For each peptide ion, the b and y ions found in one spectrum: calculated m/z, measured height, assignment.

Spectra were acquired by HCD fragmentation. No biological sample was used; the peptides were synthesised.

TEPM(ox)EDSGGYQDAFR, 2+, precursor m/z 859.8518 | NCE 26
231.098=2 b2, 393.224=2 y3, 744.807=100 y13++, 856.395=1 y7, 913.416=2 y8, 1000.448=3 y9, 1115.475=3 y10, 1244.518=3 y11
1488.606=2 y13

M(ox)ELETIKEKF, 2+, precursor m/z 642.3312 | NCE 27
166.086=33 y1, 277.085=100 b2, 294.181=39 y2, 390.169=88 b3, 423.224=17 y3, 504.292=19 y8++, 519.212=27 b4, 551.319=41 y4
559.792=54 b9++, 620.260=14 b5, 664.403=21 y5, 733.344=10 b6, 765.451=59 y6, 861.439=8 b7, 894.493=94 y7, 990.481=33 b8
1007.577=86 y8, 1118.576=7 b9, 1136.620=14 y9

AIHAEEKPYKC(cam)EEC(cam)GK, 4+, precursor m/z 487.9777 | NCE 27
185.128=4 b2, 204.134=1 y2, 322.187=7 b3, 364.165=3 y3, 390.206=2 b7++, 390.835=13 y9+++, 391.644=3 y6++, 393.224=3 b4
455.691=2 y7++, 476.548=6 y11+++, 493.208=3 y4, 522.267=9 b5, 537.223=4 y8++, 543.241=14 y13+++, 584.311=2 b10++, 585.750=51 y9++
588.927=100 y14+++, 622.250=2 y5, 626.622=3 y15+++, 649.797=2 y10++, 651.310=8 b6, 714.318=2 y11++, 778.840=2 y12++, 779.405=1 b7
782.281=4 y6, 814.358=4 y13++, 910.376=2 y7

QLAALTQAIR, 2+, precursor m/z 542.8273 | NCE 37
175.119=16 y1, 242.150=10 b2, 288.203=3 y2, 313.187=9 b3, 359.240=7 y3, 487.299=14 y4, 588.346=54 y5, 701.430=40 y6
772.468=45 y7, 843.505=100 y8, 956.589=9 y9

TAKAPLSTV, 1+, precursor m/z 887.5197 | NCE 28
301.187=8 b3, 306.166=5 y3, 372.224=43 b4, 469.277=3 b5, 516.303=100 y5, 582.361=16 b6, 587.340=27 y6, 669.393=15 b7
715.435=15 y7, 770.441=13 b8, 786.472=1 y8

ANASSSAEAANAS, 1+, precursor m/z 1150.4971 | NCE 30
186.087=66 b2, 257.124=91 b3, 344.156=39 b4, 431.188=28 b5, 562.247=26 y6, 589.258=40 b7, 718.300=77 b8, 789.337=100 b9
860.374=49 b10, 974.417=24 b11, 1045.454=82 b12

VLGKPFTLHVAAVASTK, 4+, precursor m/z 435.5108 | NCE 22
147.113=3 y1, 213.160=19 b2, 335.193=6 y3, 364.890=9 b10+++, 388.569=5 b11+++, 406.230=13 y4, 442.253=6 y9++, 447.922=11 y13+++
497.298=29 b9++, 505.298=12 y5, 509.628=62 y15+++, 546.832=5 b10++, 547.323=100 y16+++, 549.319=3 y11++, 576.335=17 y6, 617.869=12 b12++
647.372=45 y7, 671.380=97 y13++, 746.441=12 y8, 763.938=4 y15++, 856.529=5 b8, 883.500=7 y9

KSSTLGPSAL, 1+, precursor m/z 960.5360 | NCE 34
132.102=3 y1, 203.139=6 y2, 216.134=16 b2, 290.171=9 y3, 303.166=11 b3, 387.224=100 y4, 404.214=18 b4, 444.245=83 y5
517.298=95 b5, 557.329=38 y6, 574.320=81 b6, 658.377=13 y7, 671.372=12 b7, 745.409=5 y8, 758.404=24 b8, 829.441=61 b9
832.441=3 y9

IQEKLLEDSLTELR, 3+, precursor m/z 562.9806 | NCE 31
175.119=11 y1, 242.150=25 b2, 259.650=5 y4++, 288.203=39 y2, 316.192=3 y5++, 371.193=3 b3, 417.246=22 y3, 427.753=2 b7++
485.266=5 b8++, 499.287=6 b4, 518.293=100 y4, 528.782=5 b9++, 612.372=9 b5, 631.377=25 y5, 658.875=9 y11++, 718.409=25 y6
723.396=20 y12++, 725.456=5 b6, 787.425=11 y13++, 833.436=25 y7, 854.498=3 b7, 962.479=17 y8, 969.525=3 b8, 1056.557=6 b9
1075.563=13 y9, 1188.647=9 y10

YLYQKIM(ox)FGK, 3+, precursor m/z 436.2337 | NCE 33
147.113=100 y1, 204.134=29 y2, 277.155=29 b2, 351.203=33 y3, 370.212=5 y6++, 434.241=33 y7++, 498.238=38 y4, 515.773=24 y8++
611.322=38 y5, 739.417=57 y6, 867.476=14 y7

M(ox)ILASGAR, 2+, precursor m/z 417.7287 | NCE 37
175.119=46 y1, 246.156=2 y2, 261.127=17 b2, 303.178=12 y3, 374.211=10 b3, 390.210=34 y4, 461.247=76 y5, 574.331=100 y6
687.415=10 y7